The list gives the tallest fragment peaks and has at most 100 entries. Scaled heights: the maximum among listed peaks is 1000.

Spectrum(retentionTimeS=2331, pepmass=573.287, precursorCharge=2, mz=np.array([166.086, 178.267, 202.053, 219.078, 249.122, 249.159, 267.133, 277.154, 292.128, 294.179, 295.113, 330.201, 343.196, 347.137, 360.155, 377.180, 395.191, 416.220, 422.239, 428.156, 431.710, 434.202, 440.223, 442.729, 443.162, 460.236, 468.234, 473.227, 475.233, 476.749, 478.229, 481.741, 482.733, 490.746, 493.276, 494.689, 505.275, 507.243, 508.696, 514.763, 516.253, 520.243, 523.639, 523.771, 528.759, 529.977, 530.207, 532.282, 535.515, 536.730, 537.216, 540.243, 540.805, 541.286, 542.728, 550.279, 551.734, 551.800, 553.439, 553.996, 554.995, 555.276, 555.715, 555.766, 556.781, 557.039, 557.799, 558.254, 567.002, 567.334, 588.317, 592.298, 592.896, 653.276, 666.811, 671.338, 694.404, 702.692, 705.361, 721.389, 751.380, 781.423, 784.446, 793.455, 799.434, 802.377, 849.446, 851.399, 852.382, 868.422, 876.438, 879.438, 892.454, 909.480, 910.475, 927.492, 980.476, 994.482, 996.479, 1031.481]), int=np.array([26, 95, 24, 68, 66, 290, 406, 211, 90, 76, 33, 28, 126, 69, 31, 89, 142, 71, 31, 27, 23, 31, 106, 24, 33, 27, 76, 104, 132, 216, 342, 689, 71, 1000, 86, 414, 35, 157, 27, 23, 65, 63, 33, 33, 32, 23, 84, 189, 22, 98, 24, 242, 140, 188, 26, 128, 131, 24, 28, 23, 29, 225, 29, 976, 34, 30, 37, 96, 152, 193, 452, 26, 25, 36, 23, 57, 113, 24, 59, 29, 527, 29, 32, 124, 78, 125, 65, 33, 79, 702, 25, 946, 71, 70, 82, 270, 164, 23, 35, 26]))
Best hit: AM(ox)QKIYQTF
Confidence: 99%
Modified residues: oxidation on M2
Formula: C52H80N12O15S
Matched intensity: 49%
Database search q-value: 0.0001
Taxon: Homo sapiens
Measured neutral mass: 1144.559 Da
Peak labels:
490.746 → b8++
879.438 → b7
481.741 → b8-H2O++
751.380 → b6
588.317 → b5
267.133 → y2
249.159 → internal IY-CO
927.492 → y7
540.243 → y4-H2O
277.154 → internal IY
541.286 → precursor-CH4SO++
980.476 → b8
395.191 → y3
475.233 → b4
440.223 → b7++
558.254 → y4
292.128 → internal YQ
377.180 → y3-H2O
799.434 → y6
909.480 → y7-H2O
347.137 → b3
219.078 → b2
249.122 → y2-H2O
671.338 → y5
528.759 → y8-H2O++
781.423 → y6-H2O
166.086 → y1
431.710 → b7-NH3++

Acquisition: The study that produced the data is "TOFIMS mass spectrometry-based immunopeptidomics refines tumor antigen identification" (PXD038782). The sample originates from Homo sapiens. HLA class I and II immunoaffinity purification (W6/32, Tü39, L243); peptides analysed in technical replicates on nanoElute-timsTOF Pro in PASEF mode with CID, or on Ultimate 3000-Orbitrap Fusion Lumos with CID/HCD, 90 min gradient. Sample details: extract: HLA ligand immunoaffinity purification; method: Orbitrap Fusion Lumos DDA. Data were acquired on peptides that had not been treated with a protease. Fragmented by CID.